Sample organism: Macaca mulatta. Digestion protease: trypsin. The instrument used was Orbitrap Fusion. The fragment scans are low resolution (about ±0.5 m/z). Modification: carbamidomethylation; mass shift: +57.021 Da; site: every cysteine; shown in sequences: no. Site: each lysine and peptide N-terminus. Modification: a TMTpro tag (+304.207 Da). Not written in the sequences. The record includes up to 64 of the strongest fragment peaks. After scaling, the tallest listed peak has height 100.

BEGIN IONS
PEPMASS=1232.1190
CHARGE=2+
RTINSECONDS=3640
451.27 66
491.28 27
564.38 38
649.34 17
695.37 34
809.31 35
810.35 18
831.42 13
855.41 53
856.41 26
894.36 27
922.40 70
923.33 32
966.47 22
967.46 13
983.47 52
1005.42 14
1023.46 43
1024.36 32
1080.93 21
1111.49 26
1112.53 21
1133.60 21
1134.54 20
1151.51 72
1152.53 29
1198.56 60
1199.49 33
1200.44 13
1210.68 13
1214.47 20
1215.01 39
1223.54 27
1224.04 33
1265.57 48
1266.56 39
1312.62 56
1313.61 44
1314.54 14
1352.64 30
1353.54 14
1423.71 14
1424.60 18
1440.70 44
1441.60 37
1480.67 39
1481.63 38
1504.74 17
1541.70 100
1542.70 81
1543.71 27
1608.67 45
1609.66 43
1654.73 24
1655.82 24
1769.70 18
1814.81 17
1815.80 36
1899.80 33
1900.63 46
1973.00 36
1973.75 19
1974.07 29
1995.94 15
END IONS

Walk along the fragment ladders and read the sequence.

A precursor at m/z 1232.1190 with charge 2+ means a neutral mass of 2462.223 Da.

y-ion series, C-terminus onward, starting at 19.018 (water plus a proton):
y1 451.27: +432.25 = K(+304.21)
y2 564.38: +113.11 = L/I
y3 695.37: +130.99 = M
y4 855.41: +160.04 = C(+57.02)
y5 983.47: +128.06 = Q
y6 1111.49: +128.02 = Q
y7 1198.56: +87.07 = S
y8 1312.62: +114.06 = N
y9 1440.70: +128.08 = Q
y10 1541.70: +101.00 = T
y11 1654.73: +113.03 = L/I
y12 1814.81: +160.08 = C(+57.02)
y14 1973.00: +158.19 = possibly A + S, or G + T (order not shown)
MH+ minus the last y ion: 490.23 = possibly W, or A + D, or E + G, or S + V, after taking off the terminal +304.21 (order not shown)

b ions read from the N-terminal end; the starting point is a proton (1.007):
b ion 491.28: +490.27 = possibly W, or A + D, or E + G, or S + V, after taking off the terminal +304.21 (order not shown)
b ion 649.34: +158.06 = possibly A + S, or G + T (order not shown)
b ion 809.31: +159.97 = C(+57.02)
b ion 922.40: +113.09 = L/I
b ion 1023.46: +101.06 = T
b ion 1151.51: +128.05 = Q
b ion 1265.57: +114.06 = N
b ion 1352.64: +87.07 = S
b ion 1480.67: +128.03 = Q
b ion 1608.67: +128.00 = Q
b ion 1899.80: +291.13 = possibly C(+57.02) + M, or Q + Y (order not shown)
Last b ion to MH+ minus water: 545.42 = possibly K(+304.21) + L/I (order not shown)

Result: {490.27}{158.06}CLTQNSQQCMLK, incomplete where a mass is shown. Any L could be I.

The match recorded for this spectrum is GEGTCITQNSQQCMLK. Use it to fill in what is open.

490.27 = (+304.21)-GE (calculated 490.271)
158.06 = GT (calculated 158.069)
Calculated mass 2462.221 Da; observed 2462.223 Da.

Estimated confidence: almost certain, 99%
Peak assignments: 451.27 is y1, 564.38 is y2, 695.37 is y3, 855.41 is y4, 983.47 is y5, 1111.49 is y6, 1198.56 is y7, 1312.62 is y8, 1440.70 is y9, 1541.70 is y10, 1654.73 is y11, 1814.81 is y12, 1973.00 is y14, 491.28 is b2, 649.34 is b4, 809.31 is b5, 922.40 is b6, 1023.46 is b7, 1151.51 is b8, 1265.57 is b9, 1352.64 is b10, 1480.67 is b11, 1608.67 is b12, 1899.80 is b14, 966.47 is y5-NH3, 1423.71 is y9-NH3, 1005.42 is b7-H2O, 1133.60 is b8-H2O, 894.36 is a6, 1224.04 is prec-NH3²⁺, 810.35 is b5 13C, 856.41 is y4 13C, 923.33 is b6 13C, 967.46 is y5-NH3 13C, 1024.36 is b7 13C, 1112.53 is y6 13C, 1152.53 is b8 13C, 1199.49 is y7 13C, 1266.56 is b9 13C, 1313.61 is y8 13C, 1353.54 is b10 13C, 1441.60 is y9 13C, 1481.63 is b11 13C, 1542.70 is y10 13C, 1609.66 is b12 13C, 1655.82 is y11 13C, 1900.63 is b14 13C